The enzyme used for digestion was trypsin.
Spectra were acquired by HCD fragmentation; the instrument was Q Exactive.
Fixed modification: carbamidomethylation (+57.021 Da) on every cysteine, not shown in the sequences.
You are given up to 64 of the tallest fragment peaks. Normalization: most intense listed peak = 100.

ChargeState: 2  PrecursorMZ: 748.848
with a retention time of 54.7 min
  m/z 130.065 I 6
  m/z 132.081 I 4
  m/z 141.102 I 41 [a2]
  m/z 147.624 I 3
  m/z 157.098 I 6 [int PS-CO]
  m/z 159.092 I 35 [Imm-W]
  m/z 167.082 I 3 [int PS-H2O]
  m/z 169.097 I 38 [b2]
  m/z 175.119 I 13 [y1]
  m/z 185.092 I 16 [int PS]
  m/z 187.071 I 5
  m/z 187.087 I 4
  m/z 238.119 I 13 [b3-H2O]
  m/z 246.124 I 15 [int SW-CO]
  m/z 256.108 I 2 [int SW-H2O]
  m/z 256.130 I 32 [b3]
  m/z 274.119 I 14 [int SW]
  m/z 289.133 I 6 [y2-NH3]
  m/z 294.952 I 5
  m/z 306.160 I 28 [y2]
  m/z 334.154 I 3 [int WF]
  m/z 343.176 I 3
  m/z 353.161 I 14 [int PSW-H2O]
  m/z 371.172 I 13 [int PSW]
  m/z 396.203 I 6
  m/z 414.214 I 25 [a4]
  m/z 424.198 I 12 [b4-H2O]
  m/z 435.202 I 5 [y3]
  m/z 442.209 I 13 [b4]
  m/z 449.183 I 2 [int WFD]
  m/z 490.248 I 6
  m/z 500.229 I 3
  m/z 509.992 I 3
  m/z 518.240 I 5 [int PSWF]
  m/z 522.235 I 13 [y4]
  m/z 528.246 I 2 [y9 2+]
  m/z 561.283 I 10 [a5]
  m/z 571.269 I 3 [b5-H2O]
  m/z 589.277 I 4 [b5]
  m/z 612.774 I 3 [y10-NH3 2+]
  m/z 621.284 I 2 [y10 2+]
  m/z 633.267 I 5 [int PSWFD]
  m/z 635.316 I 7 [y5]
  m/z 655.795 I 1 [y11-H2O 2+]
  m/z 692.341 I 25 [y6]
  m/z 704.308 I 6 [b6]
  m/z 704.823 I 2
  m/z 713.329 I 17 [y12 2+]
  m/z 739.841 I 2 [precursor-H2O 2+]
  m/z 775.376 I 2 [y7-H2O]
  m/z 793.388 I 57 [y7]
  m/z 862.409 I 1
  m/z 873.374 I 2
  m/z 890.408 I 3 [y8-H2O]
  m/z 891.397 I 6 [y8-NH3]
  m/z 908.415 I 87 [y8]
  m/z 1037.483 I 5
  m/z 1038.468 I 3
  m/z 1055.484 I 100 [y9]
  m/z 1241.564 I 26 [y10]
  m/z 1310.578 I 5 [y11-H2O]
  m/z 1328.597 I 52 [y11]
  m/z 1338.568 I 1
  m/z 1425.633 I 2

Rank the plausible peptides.
APSWFDTGLSEMR
Probability correct: 99%

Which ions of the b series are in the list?
b2, b3, b4, b5 and b6.

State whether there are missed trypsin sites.
It has none.

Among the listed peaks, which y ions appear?
y1, y2, y3, y4, y5, y6, y7, y8, y9, y10, y11 and y12.

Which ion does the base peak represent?
What appears at m/z 1055.484 is y9, namely the last 9 residues (FDTGLSEMR), charge 1+.